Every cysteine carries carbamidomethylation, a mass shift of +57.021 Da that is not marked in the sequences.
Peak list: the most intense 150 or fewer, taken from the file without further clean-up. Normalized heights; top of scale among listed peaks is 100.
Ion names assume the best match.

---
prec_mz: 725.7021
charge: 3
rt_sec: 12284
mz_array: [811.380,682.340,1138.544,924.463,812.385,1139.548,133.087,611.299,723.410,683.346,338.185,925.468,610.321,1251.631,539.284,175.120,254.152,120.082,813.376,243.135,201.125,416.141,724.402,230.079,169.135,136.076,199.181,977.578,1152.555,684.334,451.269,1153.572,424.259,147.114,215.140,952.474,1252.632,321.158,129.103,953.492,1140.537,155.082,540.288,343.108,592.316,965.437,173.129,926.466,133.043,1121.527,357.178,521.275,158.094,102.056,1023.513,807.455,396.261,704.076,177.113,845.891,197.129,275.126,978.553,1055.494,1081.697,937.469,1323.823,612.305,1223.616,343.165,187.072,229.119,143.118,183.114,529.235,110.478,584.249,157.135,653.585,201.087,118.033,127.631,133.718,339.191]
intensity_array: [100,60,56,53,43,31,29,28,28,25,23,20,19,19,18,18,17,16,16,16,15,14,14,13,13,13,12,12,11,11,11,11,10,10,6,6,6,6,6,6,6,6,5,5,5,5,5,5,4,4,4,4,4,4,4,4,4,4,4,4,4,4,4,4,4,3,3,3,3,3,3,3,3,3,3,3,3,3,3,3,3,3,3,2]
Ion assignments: [(102.06, "imm(E)"), (133.04, "imm(C(cam))"), (136.08, "imm(Y)"), (155.08, "b2+"), (158.09, "y1-NH3+"), (175.12, "y1+"), (187.07, "DA internal"), (201.09, "EA internal"), (201.13, "LD-CO internal"), (215.14, "LE-CO internal"), (229.12, "LD internal"), (230.08, "ND internal"), (243.14, "LE internal"), (254.15, "b3+"), (321.16, "y2-NH3+"), (338.19, "y2+"), (339.19, "y2+ M+1"), (343.17, "IND internal"), (357.18, "GLDA internal"), (396.26, "a5+"), (416.14, "NDAN(deam) internal"), (424.26, "b5+"), (451.27, "y3+"), (521.28, "b6-H2O+"), (539.28, "b6+"), (540.29, "b6+ M+1"), (592.32, "b7-H2O+"), (610.32, "b7+"), (611.30, "y4+"), (612.31, "y4+ M+1"), (682.34, "y5+"), (683.35, "y5+ M+1"), (723.41, "b8+"), (811.38, "y6+"), (812.39, "y6+ M+1"), (924.46, "y7+"), (925.47, "y7+ M+1"), (926.47, "y7+ M+2"), (952.47, "b10+"), (1023.51, "b11+"), (1121.53, "b12-NH3+"), (1138.54, "b12+"), (1139.55, "b12+ M+1"), (1223.62, "y10+"), (1251.63, "b13+"), (1252.63, "b13+ M+1")]
Peptide candidates:
#1 PGVGLDAINDAN(deam)LLEACIYR (0.99)
Monoisotopic mass: 2174.0678 Da
Precursor error: +7.7 ppm
Explained intensity: 75%
Protein match: Farnesyl pyrophosphate synthase (FDPS, P14324)
Position in protein: 188-207
Organism: Homo sapiens
Observed mass: 2174.084 Da

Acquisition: The biological source of the sample is Homo sapiens. Experimental condition: method: Q Exactive, LC-MS/MS. Digestion enzyme: trypsin. Fragmented using HCD.